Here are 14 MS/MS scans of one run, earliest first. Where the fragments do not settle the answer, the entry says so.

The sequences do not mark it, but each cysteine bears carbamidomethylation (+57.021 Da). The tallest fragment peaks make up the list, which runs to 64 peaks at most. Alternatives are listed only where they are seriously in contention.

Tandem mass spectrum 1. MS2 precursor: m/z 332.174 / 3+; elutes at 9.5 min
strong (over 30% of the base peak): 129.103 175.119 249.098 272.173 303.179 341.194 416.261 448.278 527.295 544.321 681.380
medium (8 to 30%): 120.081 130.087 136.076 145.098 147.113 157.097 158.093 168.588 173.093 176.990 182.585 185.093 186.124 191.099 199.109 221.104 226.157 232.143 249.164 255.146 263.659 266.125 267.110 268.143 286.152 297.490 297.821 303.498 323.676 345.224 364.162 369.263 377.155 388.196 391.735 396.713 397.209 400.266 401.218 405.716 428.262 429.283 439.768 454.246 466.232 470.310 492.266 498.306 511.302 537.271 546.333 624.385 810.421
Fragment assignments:
| m/z | ion |
|---|---|
| 175.119 | y(1) +R |
| 303.179 | y(2) +Q |
| 416.261 | y(3) +L |
| 544.321 | y(4) +Q |
| 681.380 | y(5) +H |
| 341.194 | y(5)^2+ |
| 810.421 | y(6) +E |
| 405.716 | y(6)^2+ |
| 454.246 | y(7)^2+ +P |
| 185.093 | b(2) +SP |
| 158.093 | y(1)-NH3 |
| 286.152 | y(2)-NH3 |
| 527.295 | y(4)-NH3 |
| 396.713 | y(6)-H2O^2+ |
| 157.097 | a(2) |
| 364.162 | int(PEH) |
Likeliest peptide: SPEHQLQR (firm)

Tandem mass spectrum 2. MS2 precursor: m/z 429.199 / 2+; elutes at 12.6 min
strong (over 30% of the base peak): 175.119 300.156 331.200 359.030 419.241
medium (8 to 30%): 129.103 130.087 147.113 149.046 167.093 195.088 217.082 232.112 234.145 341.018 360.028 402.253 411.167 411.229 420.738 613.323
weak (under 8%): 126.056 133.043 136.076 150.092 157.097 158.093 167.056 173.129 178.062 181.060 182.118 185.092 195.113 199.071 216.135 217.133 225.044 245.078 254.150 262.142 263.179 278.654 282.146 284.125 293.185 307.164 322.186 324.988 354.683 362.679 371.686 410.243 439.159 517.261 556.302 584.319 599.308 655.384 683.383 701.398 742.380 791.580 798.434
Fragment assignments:
| m/z | ion |
|---|---|
| 175.119 | y(1) +R |
| 322.186 | y(2) +F |
| 419.241 | y(3) +P |
| 556.302 | y(4) +H |
| 278.654 | y(4)^2+ |
| 613.323 | y(5) +G |
| 307.164 | y(5)^2+ |
| 371.686 | y(6)^2+ +E |
| 245.078 | b(2) +DE |
| 439.159 | b(4) +GH |
| 158.093 | y(1)-NH3 |
| 362.679 | y(6)-H2O^2+ |
| 217.082 | a(2) |
Likeliest peptide: DEGHPFR (firm)

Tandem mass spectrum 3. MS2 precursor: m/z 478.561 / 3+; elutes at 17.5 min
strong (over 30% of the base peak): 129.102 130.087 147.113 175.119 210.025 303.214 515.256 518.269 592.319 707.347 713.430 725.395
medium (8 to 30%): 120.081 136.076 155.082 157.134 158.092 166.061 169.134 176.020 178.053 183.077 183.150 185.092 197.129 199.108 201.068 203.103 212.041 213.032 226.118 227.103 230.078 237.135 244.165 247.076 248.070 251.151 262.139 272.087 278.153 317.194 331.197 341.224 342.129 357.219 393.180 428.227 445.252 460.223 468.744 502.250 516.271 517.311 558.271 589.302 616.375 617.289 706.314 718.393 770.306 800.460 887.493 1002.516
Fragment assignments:
| m/z | ion |
|---|---|
| 175.119 | y(1) +R |
| 303.214 | y(2) +K |
| 517.311 | y(4) +VD |
| 616.375 | y(5) +V |
| 713.430 | y(6) +P |
| 357.219 | y(6)^2+ |
| 800.460 | y(7) +S |
| 887.493 | y(8) +S |
| 1002.516 | y(9) +D |
| 247.076 | b(2) +MD |
| 158.092 | y(1)-NH3 |
Likeliest peptide: MDNADSSPVVDKR (firm)

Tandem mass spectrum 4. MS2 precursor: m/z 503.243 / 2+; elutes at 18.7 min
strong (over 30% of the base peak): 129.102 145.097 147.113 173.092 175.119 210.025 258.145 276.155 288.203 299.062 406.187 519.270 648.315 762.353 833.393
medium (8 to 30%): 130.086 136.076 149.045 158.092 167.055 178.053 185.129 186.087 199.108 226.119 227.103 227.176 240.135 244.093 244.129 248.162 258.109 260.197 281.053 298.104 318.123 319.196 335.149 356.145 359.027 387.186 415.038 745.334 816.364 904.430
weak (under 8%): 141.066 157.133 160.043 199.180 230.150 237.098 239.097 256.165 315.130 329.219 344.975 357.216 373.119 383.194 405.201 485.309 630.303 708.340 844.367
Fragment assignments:
| m/z | ion |
|---|---|
| 175.119 | y(1) +R |
| 335.149 | y(2) +C |
| 406.187 | y(3) +A |
| 519.270 | y(4) +L |
| 648.315 | y(5) +E |
| 762.353 | y(6) +N |
| 833.393 | y(7) +A |
| 904.430 | y(8) +A |
| 173.092 | b(2) +TA |
| 244.129 | b(3) +A |
| 158.092 | y(1)-NH3 |
| 318.123 | y(2)-NH3 |
| 630.303 | y(5)-H2O |
| 745.334 | y(6)-NH3 |
| 816.364 | y(7)-NH3 |
| 226.119 | b(3)-H2O |
| 145.097 | a(2) |
| 157.133 | int(LA-CO) |
| 185.129 | int(LA) |
| 186.087 | int(AN) |
| 244.093 | int(NE) |
| 315.130 | int(ANE) |
Likeliest peptide: TAANELACR (firm)

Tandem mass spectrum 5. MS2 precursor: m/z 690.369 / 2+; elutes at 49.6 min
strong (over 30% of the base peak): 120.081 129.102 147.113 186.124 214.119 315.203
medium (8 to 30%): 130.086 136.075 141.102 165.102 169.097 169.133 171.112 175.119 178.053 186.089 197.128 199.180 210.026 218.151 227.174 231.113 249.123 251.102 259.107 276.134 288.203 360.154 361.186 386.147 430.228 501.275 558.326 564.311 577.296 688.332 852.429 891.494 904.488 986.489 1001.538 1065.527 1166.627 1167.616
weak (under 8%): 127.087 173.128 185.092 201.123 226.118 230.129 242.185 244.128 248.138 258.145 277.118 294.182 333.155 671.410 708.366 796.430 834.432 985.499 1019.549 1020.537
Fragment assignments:
| m/z | ion |
|---|---|
| 147.113 | y(1) +K |
| 218.151 | y(2) +A |
| 315.203 | y(3) +P |
| 430.228 | y(4) +D |
| 558.326 | y(5) +K |
| 671.410 | y(6) +L |
| 891.494 | y(8) +GY |
| 1019.549 | y(9) +Q |
| 1166.627 | y(10) +F |
| 214.119 | b(2) +NV |
| 361.186 | b(3) +F |
| 1065.527 | b(9) |
| 129.102 | y(1)-H2O |
| 130.086 | y(1)-NH3 |
| 201.123 | y(2)-NH3 |
| 1001.538 | y(9)-H2O |
| 501.275 | y(9)-H2O^2+ |
| 186.124 | a(2) |
| 141.102 | int(PA-CO) |
| 169.097 | int(PA) |
| 186.089 | int(QG) |
| 242.185 | int(LK) |
| 244.128 | int(KD) |
| 248.138 | int(FQ-CO) |
| 276.134 | int(FQ) |
| 333.155 | int(FQG) |
| 120.081 | imm(F) |
| 136.075 | imm(Y) |
Likeliest peptide: NVFQGYLKDPAK (firm)

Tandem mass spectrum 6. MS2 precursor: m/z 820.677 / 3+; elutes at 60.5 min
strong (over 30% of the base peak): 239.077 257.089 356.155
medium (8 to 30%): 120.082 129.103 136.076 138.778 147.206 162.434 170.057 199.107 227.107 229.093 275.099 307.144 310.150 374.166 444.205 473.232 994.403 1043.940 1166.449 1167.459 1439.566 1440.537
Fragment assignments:
| m/z | ion |
|---|---|
| 307.144 | y(2) +CK |
| 444.205 | y(3) +H |
| 1166.449 | y(8) |
| 1439.566 | y(10) +SW |
| 994.403 | y(15)^2+ |
| 1043.940 | y(16)^2+ +V |
| 275.099 | b(3) +[+43.0058]-GSS |
| 374.166 | b(4) +V |
| 473.232 | b(5) +V |
| 129.103 | y(1)-H2O |
| 170.057 | b(2)-H2O |
| 257.089 | b(3)-H2O |
| 356.155 | b(4)-H2O |
| 120.082 | imm(F) |
| 136.076 | imm(Y) |
| 1167.459 | y(8) isotope |
Likeliest peptide: [+43.0058]-GSSVVAYEGQSWHDYCFHCK (tentative)

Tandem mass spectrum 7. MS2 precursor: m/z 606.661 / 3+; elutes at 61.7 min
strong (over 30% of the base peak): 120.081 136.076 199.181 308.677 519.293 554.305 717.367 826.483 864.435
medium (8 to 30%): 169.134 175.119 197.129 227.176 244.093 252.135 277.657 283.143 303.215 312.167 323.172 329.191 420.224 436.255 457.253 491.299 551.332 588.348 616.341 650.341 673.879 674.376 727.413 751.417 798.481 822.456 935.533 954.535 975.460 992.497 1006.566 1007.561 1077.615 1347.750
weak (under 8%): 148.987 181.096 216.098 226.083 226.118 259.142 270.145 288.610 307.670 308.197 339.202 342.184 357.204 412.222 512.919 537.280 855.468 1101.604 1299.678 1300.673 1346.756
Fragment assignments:
| m/z | ion |
|---|---|
| 175.119 | y(1) +R |
| 329.191 | y(3) +GP |
| 457.253 | y(4) +Q |
| 554.305 | y(5) +P |
| 277.657 | y(5)^2+ |
| 717.367 | y(6) +Y |
| 864.435 | y(7) +F |
| 992.497 | y(8) +Q |
| 1299.678 | y(11) +PPL |
| 650.341 | y(11)^2+ |
| 197.129 | b(2) +VP |
| 519.293 | b(6) |
| 616.341 | b(7) +P |
| 826.483 | b(9) +PL |
| 954.535 | b(10) +Q |
| 1101.604 | b(11) +F |
| 312.167 | y(3)-NH3 |
| 537.280 | y(5)-NH3 |
| 975.460 | y(8)-NH3 |
| 169.134 | a(2) |
| 491.299 | a(6) |
| 588.348 | a(7) |
| 798.481 | a(9) |
| 226.118 | int(PQ) |
| 252.135 | int(PPG) |
| 308.197 | int(PPL) |
| 323.172 | int(PGPA) |
| 339.202 | int(PLQ) |
| 420.224 | int(PPGPA) |
| 436.255 | int(PPLQ) |
| 120.081 | imm(F) |
| 136.076 | imm(Y) |
| 1300.673 | y(11) isotope |
Likeliest peptide: VPPGPAPPLQFYPQGPR (firm)

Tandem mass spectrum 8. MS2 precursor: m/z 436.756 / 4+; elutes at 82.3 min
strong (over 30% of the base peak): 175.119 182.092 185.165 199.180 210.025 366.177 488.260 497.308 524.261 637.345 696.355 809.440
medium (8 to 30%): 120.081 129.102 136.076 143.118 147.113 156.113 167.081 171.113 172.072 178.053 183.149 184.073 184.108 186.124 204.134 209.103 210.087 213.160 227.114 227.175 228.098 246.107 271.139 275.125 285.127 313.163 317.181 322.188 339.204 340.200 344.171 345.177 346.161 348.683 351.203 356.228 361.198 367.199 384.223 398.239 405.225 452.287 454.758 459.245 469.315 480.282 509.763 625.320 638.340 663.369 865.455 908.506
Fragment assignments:
| m/z | ion |
|---|---|
| 147.113 | y(1) +K |
| 204.134 | y(2) +G |
| 351.203 | y(3) +F |
| 488.260 | y(4) +H |
| 227.175 | b(2) +LL |
| 398.239 | b(4) +GN |
| 497.308 | b(5) +V |
| 129.102 | y(1)-H2O |
| 186.124 | y(2)-H2O |
| 480.282 | b(5)-NH3 |
| 199.180 | a(2) |
| 469.315 | a(5) |
| 120.081 | imm(F) |
Likeliest peptide: LLGNVM[+15.9949]VIILATHFGK via the M+2 peak (fair)

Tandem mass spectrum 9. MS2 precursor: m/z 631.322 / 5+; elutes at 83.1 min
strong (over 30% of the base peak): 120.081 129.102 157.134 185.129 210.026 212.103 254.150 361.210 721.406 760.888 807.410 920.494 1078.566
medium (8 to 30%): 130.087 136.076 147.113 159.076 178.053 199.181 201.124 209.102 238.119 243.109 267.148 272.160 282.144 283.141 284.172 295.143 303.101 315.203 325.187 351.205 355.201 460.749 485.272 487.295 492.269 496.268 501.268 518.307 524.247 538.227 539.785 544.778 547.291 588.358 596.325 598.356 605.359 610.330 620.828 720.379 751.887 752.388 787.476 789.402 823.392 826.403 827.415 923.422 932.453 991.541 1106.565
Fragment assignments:
| m/z | ion |
|---|---|
| 147.113 | y(1) +K |
| 284.172 | y(2) +H |
| 492.269 | y(4) +HA |
| 605.359 | y(5) +L |
| 720.379 | y(6) +D |
| 807.410 | y(7) +S |
| 920.494 | y(8) +L |
| 460.749 | y(8)^2+ |
| 991.541 | y(9) +A |
| 496.268 | y(9)^2+ |
| 1106.565 | y(10) +S[+27.9949] |
| 610.330 | y(11)^2+ +L |
| 501.268 | y(14)^3+ +PNA |
| 485.272 | b(5) |
| 598.356 | b(6) +L |
| 596.325 | b(12)^2+ |
| 760.888 | b(15)^2+ +VDD |
| 826.403 | b(16)^2+ +M |
| 129.102 | y(1)-H2O |
| 130.087 | y(1)-NH3 |
| 267.148 | y(2)-NH3 |
| 789.402 | y(7)-H2O |
| 544.778 | y(10)-H2O^2+ |
| 923.422 | y(17)-NH3^2+ |
| 751.887 | b(15)-H2O^2+ |
| 752.388 | b(15)-NH3^2+ |
| 254.150 | int(ALS-H2O) |
| 272.160 | int(ALS) |
| 283.141 | int(PNA) |
Likeliest peptide: KVADALTNAVAHVDDMPNALS[+27.9949]ALSDLHAHK (speculative) or KVADALT[+27.9949]NAVAHVDDMPNALSALSDLHAHK (speculative)
The peaks do not settle the modification site.

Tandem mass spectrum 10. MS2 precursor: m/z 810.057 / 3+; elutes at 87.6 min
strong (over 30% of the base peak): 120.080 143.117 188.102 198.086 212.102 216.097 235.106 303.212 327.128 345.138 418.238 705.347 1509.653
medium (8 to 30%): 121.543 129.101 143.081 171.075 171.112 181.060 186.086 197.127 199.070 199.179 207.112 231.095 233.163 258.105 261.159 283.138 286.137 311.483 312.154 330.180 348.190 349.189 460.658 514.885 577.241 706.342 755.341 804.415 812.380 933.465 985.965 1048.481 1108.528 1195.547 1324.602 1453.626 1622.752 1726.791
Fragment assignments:
| m/z | ion |
|---|---|
| 303.212 | y(2) +RK |
| 418.238 | y(3) +D |
| 705.347 | y(6) +TAD |
| 804.415 | y(7) +V |
| 933.465 | y(8) +E |
| 1048.481 | y(9) +D |
| 1195.547 | y(10) +F |
| 1324.602 | y(11) +E |
| 1509.653 | y(13) +GQ |
| 755.341 | y(13)^2+ |
| 1622.752 | y(14) +L |
| 216.097 | b(2) +NT |
| 345.138 | b(3) +E |
| 129.101 | y(1)-H2O |
| 198.086 | b(2)-H2O |
| 199.070 | b(2)-NH3 |
| 327.128 | b(3)-H2O |
| 188.102 | a(2) |
| 143.117 | int(LG-CO) |
| 171.112 | int(LG) |
| 186.086 | int(GQ) |
| 207.112 | int(SF-CO) |
| 231.095 | int(TE) |
| 233.163 | int(FI-CO) |
| 235.106 | int(SF) |
| 258.105 | int(QE) |
| 261.159 | int(FI) |
| 330.180 | int(ISF-H2O) |
| 348.190 | int(ISF) |
| 120.080 | imm(F) |
Likeliest peptide: NTEISFILGQEFDEVTADDRK via the M+1 peak (speculative)

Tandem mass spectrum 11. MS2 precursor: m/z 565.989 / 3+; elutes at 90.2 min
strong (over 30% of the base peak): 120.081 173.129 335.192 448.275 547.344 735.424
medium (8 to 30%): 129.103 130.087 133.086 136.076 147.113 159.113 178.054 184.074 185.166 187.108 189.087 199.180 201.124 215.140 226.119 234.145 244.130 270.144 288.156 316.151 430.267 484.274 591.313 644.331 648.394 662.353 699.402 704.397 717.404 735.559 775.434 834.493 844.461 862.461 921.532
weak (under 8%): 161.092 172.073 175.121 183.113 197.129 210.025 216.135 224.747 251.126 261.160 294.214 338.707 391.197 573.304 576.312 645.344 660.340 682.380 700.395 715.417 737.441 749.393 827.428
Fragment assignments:
| m/z | ion |
|---|---|
| 147.113 | y(1) +K |
| 234.145 | y(2) +S |
| 335.192 | y(3) +T |
| 448.275 | y(4) +L |
| 547.344 | y(5) +V |
| 648.394 | y(6) +T |
| 735.424 | y(7) +S |
| 834.493 | y(8) +V |
| 921.532 | y(9) +S |
| 201.124 | b(2) +SL |
| 316.151 | b(3) +D |
| 591.313 | b(5) +KF |
| 704.397 | b(6) +L |
| 775.434 | b(7) +A |
| 862.461 | b(8) +S |
| 129.103 | y(1)-H2O |
| 130.087 | y(1)-NH3 |
| 216.135 | y(2)-H2O |
| 430.267 | y(4)-H2O |
| 183.113 | b(2)-H2O |
| 573.304 | b(5)-H2O |
| 844.461 | b(8)-H2O |
| 173.129 | a(2) |
| 288.156 | a(3) |
| 159.113 | int(SV-CO) |
| 161.092 | int(ST-CO) |
| 187.108 | int(SV) |
| 189.087 | int(ST) |
| 197.129 | int(LT-H2O) |
| 215.140 | int(LT) |
| 244.130 | int(DK) |
| 261.160 | int(FL) |
| 391.197 | int(DKF) |
| 120.081 | imm(F) |
Likeliest peptide: SLDKFLASVSTVLTSK (firm)

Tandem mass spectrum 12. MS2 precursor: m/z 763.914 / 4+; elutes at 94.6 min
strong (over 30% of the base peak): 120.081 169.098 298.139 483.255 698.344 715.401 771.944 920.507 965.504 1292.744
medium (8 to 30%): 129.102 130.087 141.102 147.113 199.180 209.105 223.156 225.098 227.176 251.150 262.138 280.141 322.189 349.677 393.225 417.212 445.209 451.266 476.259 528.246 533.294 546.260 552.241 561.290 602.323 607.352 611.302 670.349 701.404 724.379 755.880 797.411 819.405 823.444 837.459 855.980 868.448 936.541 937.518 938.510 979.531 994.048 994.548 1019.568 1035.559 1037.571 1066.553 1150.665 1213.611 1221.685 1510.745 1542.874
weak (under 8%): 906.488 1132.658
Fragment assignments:
| m/z | ion |
|---|---|
| 147.113 | y(1) +K |
| 262.138 | y(2) +D |
| 561.290 | y(5) +AS[+27.9949]L |
| 698.344 | y(6) +H |
| 349.677 | y(6)^2+ |
| 797.411 | y(7) +V |
| 868.448 | y(8) +A |
| 965.504 | y(9) +P |
| 483.255 | y(9)^2+ |
| 1066.553 | y(10) +T |
| 1213.611 | y(11) +F |
| 1510.745 | y(14) +PAE |
| 755.880 | y(14)^2+ |
| 227.176 | b(2) +LL |
| 451.266 | b(4) +SH |
| 611.302 | b(5) +C |
| 724.379 | b(6) +L |
| 837.459 | b(7) +L |
| 936.541 | b(8) +V |
| 1037.571 | b(9) +T |
| 1150.665 | b(10) +L |
| 1221.685 | b(11) +A |
| 1292.744 | b(12) +A |
| 715.401 | b(13)^2+ +H |
| 1542.874 | b(14) +L |
| 771.944 | b(14)^2+ |
| 855.980 | b(16)^2+ +PA |
| 920.507 | b(17)^2+ +E |
| 994.048 | b(18)^2+ +F |
| 129.102 | y(1)-H2O |
| 130.087 | y(1)-NH3 |
| 1019.568 | b(9)-H2O |
| 1132.658 | b(10)-H2O |
| 1035.559 | b(19)-H2O^2+ |
| 199.180 | a(2) |
| 141.102 | int(PA-CO) |
| 169.098 | int(PA) |
| 209.105 | int(AH) |
| 223.156 | int(HL-CO) |
| 225.098 | int(SH) |
| 251.150 | int(HL) |
| 280.141 | int(AAH) |
| 298.139 | int(PAE) |
| 322.189 | int(AHL) |
| 393.225 | int(LAAH) |
| 417.212 | int(FTPA) |
| 445.209 | int(PAEF) |
| 476.259 | int(PAVHA) |
| 120.081 | imm(F) |
| 994.548 | b(18)^2+ isotope |
Likeliest peptide: LLSHCLLVTLAAHLPAEFTPAVHAS[+27.9949]LDK (good)

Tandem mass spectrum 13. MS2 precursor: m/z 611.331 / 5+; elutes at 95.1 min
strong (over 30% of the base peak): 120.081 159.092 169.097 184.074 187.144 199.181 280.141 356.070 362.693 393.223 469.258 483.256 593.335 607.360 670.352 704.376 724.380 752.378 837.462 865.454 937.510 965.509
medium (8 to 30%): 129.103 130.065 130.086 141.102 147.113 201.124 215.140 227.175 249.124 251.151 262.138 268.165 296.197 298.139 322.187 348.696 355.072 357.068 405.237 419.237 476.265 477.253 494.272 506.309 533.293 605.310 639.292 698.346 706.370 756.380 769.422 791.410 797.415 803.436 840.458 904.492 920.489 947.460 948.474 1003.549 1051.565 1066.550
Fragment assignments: -
Likeliest peptide: unknown

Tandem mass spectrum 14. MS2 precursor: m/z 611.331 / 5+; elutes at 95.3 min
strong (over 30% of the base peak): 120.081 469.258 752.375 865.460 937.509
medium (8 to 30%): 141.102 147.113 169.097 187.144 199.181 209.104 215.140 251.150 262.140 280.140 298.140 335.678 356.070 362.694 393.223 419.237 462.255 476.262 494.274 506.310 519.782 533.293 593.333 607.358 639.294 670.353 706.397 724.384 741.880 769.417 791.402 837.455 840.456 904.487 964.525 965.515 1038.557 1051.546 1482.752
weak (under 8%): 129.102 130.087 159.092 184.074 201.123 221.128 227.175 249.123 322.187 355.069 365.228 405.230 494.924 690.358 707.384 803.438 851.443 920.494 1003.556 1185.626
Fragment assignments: -
Likeliest peptide: unassigned

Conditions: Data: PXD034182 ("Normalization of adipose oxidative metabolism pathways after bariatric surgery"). The specimen is from Homo sapiens. The sample: material: subcutaneous abdominal adipose tissue; clinical group: morbid obesity; time: baseline (at surgery). The protein sample was treated with trypsin for digestion. The instrument in this experiment was Q Exactive HF; ions were fragmented by HCD.